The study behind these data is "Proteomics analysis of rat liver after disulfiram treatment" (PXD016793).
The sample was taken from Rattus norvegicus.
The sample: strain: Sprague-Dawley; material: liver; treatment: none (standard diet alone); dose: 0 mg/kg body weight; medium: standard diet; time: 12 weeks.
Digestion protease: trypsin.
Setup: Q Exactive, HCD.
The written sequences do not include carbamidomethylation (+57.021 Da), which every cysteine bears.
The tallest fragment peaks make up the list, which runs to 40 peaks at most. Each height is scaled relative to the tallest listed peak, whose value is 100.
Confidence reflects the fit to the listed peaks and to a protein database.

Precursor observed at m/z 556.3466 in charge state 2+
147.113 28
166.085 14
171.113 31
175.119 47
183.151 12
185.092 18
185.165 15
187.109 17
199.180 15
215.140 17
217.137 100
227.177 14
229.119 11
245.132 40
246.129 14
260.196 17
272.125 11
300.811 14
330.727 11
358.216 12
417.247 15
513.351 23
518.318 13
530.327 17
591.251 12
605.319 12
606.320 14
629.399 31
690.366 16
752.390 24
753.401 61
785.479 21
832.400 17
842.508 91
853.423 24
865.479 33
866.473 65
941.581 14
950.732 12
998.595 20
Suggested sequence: LGVGGVVLLER
Estimated probability: 0.99
Close rivals: none
Mods: none; Elemental formula: C50H90N14O14; Theoretical neutral mass: 1110.6761 Da; Intensity explained: 29%; Backbone bonds with an ion: 8 of 10; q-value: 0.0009; Source protein: Sarcosine dehydrogenase, mitochondrial (Sardh, Q64380); Protein's organism: Rattus norvegicus; Observed mass: 1110.679 Da
Labelled peaks:
- b2, 171.113
- y1, 175.119
- y3, 417.247
- y4, 530.327
- y5, 629.399
- y7, 785.479
- y8, 842.508
- y9, 941.581
- y10, 998.595